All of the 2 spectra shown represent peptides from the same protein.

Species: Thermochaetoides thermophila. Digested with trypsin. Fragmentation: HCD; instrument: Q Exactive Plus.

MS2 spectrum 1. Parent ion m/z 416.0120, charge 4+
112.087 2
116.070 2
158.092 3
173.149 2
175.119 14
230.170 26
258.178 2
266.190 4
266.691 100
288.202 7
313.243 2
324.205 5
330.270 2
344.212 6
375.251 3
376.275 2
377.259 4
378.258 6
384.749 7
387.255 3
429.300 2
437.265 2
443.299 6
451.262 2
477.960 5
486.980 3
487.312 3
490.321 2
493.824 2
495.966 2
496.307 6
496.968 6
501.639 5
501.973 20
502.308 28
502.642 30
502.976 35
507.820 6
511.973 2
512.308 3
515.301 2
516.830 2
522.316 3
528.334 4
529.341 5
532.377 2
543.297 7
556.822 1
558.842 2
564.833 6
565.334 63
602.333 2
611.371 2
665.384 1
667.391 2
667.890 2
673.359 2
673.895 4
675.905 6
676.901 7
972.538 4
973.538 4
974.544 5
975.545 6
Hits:
  (+229.16)-NALK(+229.16)EDK(+229.16)R [0.98]
Annotated peaks: 112.087 = imm. R-NH3, 158.092 = y1-NH3, 175.119 = y1, 230.170 = intact tag, 258.178 = y2-NH3++, 266.691 = y2++, 324.205 = y3++, 344.212 = b1, 387.255 = a2, 443.299 = b4++, 496.307 = b7+++, 507.820 = b5++, 528.334 = b3, 532.377 = y2, 556.822 = b6-NH3++, 558.842 = y5-NH3++, 565.334 = b6++, 602.333 = int. K(+229.16)ED

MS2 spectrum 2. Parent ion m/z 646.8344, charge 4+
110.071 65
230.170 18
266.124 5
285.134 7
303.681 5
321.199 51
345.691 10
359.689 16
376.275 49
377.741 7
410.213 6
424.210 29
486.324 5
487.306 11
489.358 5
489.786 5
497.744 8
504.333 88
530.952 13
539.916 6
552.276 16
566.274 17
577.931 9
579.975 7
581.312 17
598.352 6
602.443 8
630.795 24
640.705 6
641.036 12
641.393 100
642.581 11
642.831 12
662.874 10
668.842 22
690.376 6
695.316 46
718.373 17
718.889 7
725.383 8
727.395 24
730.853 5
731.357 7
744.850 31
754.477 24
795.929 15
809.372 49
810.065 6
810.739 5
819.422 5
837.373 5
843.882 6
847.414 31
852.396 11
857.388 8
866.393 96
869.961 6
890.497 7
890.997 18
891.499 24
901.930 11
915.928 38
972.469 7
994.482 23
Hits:
  (+229.16)-YTSHEFHEEVENVIHQK(+229.16) [0.99]
Annotated peaks: 110.071 = imm. H, 230.170 = intact tag, 266.124 = int. HQ, 285.134 = int. FH, 321.199 = y3++, 359.689 = b4++, 376.275 = y1, 377.741 = y4++, 424.210 = b5++, 486.324 = y2-H2O, 487.306 = y2-NH3, 497.744 = b6++, 504.333 = y2, 530.952 = y11+++, 539.916 = b11+++, 566.274 = b7++, 577.931 = b12+++, 579.975 = y12+++, 581.312 = b3, 598.352 = y8++, 630.795 = b8++, 641.393 = y3, 642.581 = p-NH3++++, 642.831 = p-NH3++++ isotope, 662.874 = y9++, 690.376 = a4, 695.316 = b9++, 718.373 = b4, 727.395 = y10++, 744.850 = b10++, 754.477 = y4, 795.929 = y11++, 809.372 = b11++, 819.422 = a5, 847.414 = b5, 857.388 = b12-H2O++, 866.393 = b12++, 915.928 = b13++, 972.469 = b14++, 994.482 = b6

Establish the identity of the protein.
Cytochrome b-c1 complex subunit 2, mitochondrial (CTHT_0007240, G0RYM7, Chaetomium thermophilum).

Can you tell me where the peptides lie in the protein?
YTSHEFHEEVENVIHQK (145-161), NALKEDKR (501-508).

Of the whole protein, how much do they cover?
They cover 25 of 553 residues (5%).